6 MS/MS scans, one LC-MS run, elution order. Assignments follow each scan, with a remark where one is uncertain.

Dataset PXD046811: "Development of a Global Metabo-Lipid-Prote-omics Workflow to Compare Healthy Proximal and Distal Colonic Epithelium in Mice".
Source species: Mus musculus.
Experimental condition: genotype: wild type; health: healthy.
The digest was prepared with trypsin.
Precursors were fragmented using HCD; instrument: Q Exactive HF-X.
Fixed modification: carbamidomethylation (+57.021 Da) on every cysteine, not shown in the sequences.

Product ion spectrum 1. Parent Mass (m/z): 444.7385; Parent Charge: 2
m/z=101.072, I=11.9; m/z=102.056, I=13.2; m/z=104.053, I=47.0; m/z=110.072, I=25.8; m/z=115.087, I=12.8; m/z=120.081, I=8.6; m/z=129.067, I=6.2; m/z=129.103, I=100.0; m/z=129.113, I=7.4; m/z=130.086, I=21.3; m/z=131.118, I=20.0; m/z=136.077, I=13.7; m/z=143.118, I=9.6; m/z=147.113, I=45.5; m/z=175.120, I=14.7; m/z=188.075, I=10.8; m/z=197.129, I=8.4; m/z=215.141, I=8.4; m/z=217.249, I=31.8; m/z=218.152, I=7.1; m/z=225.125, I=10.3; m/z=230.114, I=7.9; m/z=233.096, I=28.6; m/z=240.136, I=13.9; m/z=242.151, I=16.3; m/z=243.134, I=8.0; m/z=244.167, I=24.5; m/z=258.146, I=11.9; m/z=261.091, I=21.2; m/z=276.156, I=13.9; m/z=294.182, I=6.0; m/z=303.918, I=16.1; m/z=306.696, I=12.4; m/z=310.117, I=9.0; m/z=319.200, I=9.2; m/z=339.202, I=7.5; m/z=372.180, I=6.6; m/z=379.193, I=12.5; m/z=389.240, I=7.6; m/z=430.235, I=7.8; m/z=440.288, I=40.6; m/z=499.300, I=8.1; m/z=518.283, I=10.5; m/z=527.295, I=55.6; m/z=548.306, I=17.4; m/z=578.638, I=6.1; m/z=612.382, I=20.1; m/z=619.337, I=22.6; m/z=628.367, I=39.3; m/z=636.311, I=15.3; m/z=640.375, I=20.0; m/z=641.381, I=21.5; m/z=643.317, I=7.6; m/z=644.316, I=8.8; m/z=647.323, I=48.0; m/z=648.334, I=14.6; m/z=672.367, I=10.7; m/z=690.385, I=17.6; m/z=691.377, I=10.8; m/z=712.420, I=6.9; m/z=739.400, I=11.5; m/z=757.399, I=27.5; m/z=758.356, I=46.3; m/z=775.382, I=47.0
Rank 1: IQEELEK
Probability: 45%
Alternative assignments: LQEELEK (45%)
Peaks accounted for under the best match: 101.072: imm Q, 102.056: imm E, 129.103: y1-H2O, 130.086: y1-NH3, 147.113: y1, 225.125: b2-NH3, 242.151: b2, 258.146: y2-H2O, 276.156: y2, 372.180: int. EEL, 379.193: y6-H2O^2, 389.240: y3, 518.283: y4, 647.323: y5, 758.356: y6-NH3, 775.382: y6
Probably co-isolated: LREAGIAATQTAK [z=3] - 218.152: y2, 319.200: y3, 527.295: b5, 548.306: y5, 640.375: b6

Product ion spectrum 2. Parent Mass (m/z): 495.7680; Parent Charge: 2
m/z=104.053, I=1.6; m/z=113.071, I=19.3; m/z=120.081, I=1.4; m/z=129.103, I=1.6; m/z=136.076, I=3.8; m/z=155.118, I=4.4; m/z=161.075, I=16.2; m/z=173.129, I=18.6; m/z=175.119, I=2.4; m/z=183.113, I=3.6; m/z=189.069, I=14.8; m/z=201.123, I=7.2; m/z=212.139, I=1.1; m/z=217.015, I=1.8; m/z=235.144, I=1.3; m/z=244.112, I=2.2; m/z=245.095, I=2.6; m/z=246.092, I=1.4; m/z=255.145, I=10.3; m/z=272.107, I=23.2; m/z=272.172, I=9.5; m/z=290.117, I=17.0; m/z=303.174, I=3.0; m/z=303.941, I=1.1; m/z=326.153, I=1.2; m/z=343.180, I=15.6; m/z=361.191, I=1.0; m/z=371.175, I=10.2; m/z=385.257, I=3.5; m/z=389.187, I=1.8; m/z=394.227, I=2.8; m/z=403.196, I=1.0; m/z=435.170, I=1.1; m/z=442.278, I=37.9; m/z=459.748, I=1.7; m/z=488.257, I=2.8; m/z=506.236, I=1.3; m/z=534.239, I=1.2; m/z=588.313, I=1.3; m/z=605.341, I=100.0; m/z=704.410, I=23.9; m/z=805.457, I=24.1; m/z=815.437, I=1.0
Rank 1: none found

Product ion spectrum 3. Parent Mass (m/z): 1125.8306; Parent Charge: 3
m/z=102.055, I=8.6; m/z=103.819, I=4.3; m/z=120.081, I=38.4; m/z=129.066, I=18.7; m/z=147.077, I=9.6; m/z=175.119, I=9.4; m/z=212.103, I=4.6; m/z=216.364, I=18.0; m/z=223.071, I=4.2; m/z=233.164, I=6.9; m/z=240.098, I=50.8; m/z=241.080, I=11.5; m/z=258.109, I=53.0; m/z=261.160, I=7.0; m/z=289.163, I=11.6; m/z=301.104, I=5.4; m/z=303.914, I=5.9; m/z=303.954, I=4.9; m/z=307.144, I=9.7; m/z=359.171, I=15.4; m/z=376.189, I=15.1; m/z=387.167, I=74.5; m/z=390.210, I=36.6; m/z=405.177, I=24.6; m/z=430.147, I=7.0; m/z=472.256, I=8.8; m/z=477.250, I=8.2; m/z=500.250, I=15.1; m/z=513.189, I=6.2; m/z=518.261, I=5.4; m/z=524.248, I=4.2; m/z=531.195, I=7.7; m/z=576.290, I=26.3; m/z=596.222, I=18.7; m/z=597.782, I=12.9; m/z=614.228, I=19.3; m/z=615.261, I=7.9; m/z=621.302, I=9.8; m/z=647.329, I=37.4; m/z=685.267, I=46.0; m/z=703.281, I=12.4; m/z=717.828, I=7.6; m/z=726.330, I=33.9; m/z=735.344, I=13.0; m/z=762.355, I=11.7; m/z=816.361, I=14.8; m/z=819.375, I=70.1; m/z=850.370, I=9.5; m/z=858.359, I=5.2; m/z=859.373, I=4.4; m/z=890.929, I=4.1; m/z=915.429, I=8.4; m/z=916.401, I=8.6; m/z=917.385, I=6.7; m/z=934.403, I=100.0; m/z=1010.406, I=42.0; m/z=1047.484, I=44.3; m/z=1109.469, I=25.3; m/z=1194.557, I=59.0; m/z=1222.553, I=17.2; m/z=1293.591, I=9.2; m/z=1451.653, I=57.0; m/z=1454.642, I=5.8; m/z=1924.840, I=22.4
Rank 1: no peptide assigned

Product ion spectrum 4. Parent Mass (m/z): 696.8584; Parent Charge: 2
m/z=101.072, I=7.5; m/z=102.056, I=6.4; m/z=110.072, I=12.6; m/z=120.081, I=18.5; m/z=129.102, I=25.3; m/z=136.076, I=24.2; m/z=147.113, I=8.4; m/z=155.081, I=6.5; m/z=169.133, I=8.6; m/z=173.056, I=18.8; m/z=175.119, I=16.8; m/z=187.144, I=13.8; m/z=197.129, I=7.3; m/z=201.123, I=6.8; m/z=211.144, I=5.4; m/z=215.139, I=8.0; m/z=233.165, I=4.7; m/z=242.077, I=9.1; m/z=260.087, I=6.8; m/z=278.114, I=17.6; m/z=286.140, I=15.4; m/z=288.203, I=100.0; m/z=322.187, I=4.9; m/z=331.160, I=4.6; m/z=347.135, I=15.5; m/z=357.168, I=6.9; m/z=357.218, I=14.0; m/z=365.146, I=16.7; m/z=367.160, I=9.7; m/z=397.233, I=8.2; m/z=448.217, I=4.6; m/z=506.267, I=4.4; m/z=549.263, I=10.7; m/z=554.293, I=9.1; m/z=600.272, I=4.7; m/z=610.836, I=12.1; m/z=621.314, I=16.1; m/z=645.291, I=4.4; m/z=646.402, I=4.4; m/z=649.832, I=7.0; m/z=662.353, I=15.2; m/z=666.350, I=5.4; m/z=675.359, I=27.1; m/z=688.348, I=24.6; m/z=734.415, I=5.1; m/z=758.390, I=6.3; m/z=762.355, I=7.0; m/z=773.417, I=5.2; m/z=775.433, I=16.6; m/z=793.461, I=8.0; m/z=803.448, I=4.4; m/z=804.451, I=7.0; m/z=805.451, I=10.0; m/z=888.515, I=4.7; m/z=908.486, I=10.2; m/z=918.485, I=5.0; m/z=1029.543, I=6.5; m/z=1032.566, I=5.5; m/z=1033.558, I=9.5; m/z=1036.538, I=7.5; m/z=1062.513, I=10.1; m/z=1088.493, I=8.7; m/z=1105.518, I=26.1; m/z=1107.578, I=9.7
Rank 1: EFNNLLITGTDR
Probability: 90%
Chemical formula: C60H97N17O21
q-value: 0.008
Organism: Mus musculus
Peaks accounted for: 102.056: a1, 120.081: imm F, 175.119: y1, 448.217: y4, 549.263: y5, 600.272: b5-H2O, 662.353: y6, 688.348: parent-NH3^2, 775.433: y7, 888.515: y8

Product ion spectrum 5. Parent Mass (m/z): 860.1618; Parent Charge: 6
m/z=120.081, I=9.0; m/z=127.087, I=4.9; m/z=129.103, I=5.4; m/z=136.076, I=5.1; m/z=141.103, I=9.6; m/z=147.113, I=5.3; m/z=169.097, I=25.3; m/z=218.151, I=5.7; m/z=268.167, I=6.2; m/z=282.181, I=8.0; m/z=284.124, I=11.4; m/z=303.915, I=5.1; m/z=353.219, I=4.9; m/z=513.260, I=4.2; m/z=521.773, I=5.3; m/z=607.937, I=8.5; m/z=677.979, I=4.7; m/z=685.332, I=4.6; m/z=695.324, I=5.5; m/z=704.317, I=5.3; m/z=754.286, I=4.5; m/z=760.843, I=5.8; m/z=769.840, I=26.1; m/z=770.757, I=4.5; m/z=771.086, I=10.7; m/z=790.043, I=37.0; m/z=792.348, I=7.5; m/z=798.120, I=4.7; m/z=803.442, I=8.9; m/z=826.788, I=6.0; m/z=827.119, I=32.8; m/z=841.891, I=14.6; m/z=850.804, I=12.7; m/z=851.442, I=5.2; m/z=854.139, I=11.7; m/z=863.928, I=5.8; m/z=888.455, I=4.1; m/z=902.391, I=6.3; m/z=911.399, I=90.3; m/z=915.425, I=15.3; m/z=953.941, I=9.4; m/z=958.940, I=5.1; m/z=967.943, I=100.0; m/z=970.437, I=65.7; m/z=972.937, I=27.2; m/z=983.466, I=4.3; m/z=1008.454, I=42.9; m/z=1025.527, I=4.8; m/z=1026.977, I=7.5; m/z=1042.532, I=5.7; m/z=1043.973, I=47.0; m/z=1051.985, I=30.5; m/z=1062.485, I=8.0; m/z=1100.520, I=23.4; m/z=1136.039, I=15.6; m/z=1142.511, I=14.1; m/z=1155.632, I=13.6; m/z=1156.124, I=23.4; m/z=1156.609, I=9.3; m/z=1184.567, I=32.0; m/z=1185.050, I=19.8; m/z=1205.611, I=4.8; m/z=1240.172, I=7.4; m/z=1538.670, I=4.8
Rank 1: no confident match

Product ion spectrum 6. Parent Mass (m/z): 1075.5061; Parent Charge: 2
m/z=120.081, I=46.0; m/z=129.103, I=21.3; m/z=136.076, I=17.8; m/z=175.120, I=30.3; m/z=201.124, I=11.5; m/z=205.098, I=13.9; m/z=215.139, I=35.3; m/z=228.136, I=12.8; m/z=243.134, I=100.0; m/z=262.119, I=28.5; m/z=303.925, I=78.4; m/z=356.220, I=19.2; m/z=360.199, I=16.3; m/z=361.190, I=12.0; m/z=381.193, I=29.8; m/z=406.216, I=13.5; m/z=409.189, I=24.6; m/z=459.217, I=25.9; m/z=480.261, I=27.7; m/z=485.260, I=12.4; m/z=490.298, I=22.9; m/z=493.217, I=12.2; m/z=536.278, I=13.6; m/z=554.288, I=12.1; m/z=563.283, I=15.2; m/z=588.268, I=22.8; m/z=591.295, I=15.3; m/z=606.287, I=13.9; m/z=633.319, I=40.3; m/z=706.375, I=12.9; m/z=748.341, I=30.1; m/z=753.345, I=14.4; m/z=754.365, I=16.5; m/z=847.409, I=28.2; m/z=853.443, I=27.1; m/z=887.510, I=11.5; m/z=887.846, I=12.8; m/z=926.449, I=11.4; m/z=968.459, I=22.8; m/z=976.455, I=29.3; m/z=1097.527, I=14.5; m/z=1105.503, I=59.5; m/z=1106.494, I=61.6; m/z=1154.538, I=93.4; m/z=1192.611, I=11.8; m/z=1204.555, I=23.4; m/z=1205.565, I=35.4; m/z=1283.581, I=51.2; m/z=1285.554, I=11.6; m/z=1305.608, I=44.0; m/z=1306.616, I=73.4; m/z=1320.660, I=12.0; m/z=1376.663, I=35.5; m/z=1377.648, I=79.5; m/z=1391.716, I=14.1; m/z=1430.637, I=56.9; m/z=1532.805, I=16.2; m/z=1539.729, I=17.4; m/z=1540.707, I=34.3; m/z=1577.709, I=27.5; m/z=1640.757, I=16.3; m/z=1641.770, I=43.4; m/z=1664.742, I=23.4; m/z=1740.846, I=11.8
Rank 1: none found
Several fragments fit a peptide of similar m/z: IEIESFFEGEDFSETLTR [z=2] - 175.120: y1, 243.134: b2, 356.220: b3, 485.260: b4, 490.298: y4, 706.375: y6, 853.443: y7, 1154.538: y10, 1283.581: y11, 1430.637: y12, 1577.709: y13, 1664.742: y14